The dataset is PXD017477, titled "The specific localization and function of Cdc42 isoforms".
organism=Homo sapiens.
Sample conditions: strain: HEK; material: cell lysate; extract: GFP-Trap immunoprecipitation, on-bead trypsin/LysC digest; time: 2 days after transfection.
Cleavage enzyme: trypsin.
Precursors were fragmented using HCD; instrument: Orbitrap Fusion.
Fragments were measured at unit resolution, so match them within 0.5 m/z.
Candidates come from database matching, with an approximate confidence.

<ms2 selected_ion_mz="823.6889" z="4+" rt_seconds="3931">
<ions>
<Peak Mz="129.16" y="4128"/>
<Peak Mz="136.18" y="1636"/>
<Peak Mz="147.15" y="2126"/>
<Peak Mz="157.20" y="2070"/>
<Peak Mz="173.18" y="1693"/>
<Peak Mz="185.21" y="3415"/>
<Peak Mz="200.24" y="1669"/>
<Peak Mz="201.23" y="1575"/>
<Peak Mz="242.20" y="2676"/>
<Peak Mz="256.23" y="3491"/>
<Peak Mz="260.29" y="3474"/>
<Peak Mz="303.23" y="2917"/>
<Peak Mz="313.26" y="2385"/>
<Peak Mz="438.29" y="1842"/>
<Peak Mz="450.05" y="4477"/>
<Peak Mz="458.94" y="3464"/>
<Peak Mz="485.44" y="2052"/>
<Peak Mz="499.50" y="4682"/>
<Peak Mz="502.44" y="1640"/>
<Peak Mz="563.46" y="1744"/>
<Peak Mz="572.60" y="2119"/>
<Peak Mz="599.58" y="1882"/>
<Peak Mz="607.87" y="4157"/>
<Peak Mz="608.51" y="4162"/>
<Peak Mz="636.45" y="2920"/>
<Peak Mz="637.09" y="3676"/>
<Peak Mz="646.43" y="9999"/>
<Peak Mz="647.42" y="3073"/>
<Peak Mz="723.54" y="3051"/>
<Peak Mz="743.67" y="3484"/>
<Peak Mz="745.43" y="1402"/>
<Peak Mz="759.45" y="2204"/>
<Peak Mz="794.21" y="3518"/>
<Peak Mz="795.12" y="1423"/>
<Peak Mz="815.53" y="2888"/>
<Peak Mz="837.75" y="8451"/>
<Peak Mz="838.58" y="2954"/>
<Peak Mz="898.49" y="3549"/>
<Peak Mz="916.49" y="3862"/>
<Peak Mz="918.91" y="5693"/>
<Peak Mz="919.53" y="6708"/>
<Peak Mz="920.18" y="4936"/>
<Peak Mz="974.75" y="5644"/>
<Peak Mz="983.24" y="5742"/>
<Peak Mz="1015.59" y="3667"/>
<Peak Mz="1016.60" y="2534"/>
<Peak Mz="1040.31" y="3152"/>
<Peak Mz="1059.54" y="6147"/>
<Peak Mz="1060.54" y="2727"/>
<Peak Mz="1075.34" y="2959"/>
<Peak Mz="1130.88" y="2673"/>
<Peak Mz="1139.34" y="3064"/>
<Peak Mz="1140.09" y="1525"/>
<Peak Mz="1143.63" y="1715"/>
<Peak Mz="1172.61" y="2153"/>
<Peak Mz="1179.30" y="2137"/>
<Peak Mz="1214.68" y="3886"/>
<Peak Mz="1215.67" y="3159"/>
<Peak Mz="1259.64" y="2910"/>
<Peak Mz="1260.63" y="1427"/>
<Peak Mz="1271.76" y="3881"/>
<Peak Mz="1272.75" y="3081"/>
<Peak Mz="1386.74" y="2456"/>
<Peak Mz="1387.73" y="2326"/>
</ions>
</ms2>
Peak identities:
* 147.15 = y1 +K
* 260.29 = y2 +I
* 502.44 = y4 +LE
* 745.43 = y6 +KD
* 1271.76 = y12
* 636.45 = y12^2+
* 1386.74 = y13 +D
* 743.67 = y14^2+ +V
* 794.21 = y15^2+ +T
* 837.75 = y16^2+ +S
* 918.91 = y17^2+ +Y
* 983.24 = y18^2+ +Q
* 1075.34 = y20^2+ +AL
* 1139.34 = y21^2+ +Q
* 242.20 = b2 +KL
* 916.49 = b8
* 458.94 = b8^2+
* 1015.59 = b9 +V
* 1143.63 = b10 +Q
* 572.60 = b10^2+
* 129.16 = y1-H2O
* 898.49 = b8-H2O
* 607.87 = b11^2+ or y11^2+
* 815.53 = b7 or y7-NH3
* 1214.68 = b11 or y11
* 136.18 = imm. Y
* 1016.60 = b9 M+1
* 1272.75 = y12 M+1
* 1387.73 = y13 M+1
Ranked matches:
1. KLQESTQTVQALQYSTVDGPLTASKDLEIK [high]
Elemental formula: C143H239N37O51; Calculated monoisotopic mass: 3290.7246 Da; Precursor mass error: +0.6 ppm; Cleavages seen: 15 of 29; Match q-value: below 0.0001; Protein match: Serine/threonine-protein kinase MRCK alpha (CDC42BPA, Q5VT25); Location: 461-490; Species: Homo sapiens; Order not shown by the fragments: K1-L2, Q3-T8, A11-L12, G19-S24, K25-D26, L27-E28